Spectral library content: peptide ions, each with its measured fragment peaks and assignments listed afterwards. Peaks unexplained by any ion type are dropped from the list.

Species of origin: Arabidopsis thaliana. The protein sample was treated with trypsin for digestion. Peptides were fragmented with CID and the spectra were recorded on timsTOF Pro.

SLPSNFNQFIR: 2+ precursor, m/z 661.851
288.208 : 230 <y2>
298.177 : 189 <b3>
435.280 : 698 <y3>
553.281 : 202 <y9-NH3^2>
563.339 : 672 <y4>
609.319 : 174 <y10-H2O^2>
677.374 : 1214 <y5>
824.448 : 447 <y6>
1008.479 : 158 <y8-NH3>
1025.528 : 1117 <y8>
1122.585 : 10000 <y9>
Match probability: 99%

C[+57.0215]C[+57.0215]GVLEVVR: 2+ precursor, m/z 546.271
243.137 : 2942 <y4-NH3^2>
257.166 : 1765 <y2-NH3>
378.095 : 10000 <b3>
597.372 : 1830 <y5-H2O>
615.383 : 5620 <y5>
771.473 : 9609 <y7>
931.514 : 3071 <y8>
Match probability: 98%

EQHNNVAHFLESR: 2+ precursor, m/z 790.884
391.201 : 254 <y3>
395.166 : 113 <b3>
509.215 : 152 <b4>
623.260 : 351 <b5>
651.322 : 141 <b11-H2O^2>
651.354 : 404 <y5>
653.341 : 279 <y11-H2O^2>
722.334 : 355 <b6>
765.367 : 127 <a7>
781.896 : 983 <precursor-H2O^2>
788.420 : 416 <y6>
793.378 : 206 <b7>
859.447 : 586 <y7>
1072.576 : 185 <y9>
1323.667 : 1755 <y11>
1580.781 : 10000 <precursor>
Match probability: 99%

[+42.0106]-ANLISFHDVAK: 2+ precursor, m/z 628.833
228.101 : 2551 <b2>
313.189 : 3623 <a3>
341.184 : 1533 <b3>
352.167 : 1235 <internal-HDV>
402.212 : 869 <y7^2>
432.248 : 1017 <y4>
506.294 : 828 <y9-H2O^2>
569.305 : 1329 <y5>
699.359 : 3596 <y6-NH3>
716.389 : 855 <y6>
803.413 : 7383 <y7>
916.497 : 10000 <y8>
1029.579 : 1180 <y9>
Match probability: 99%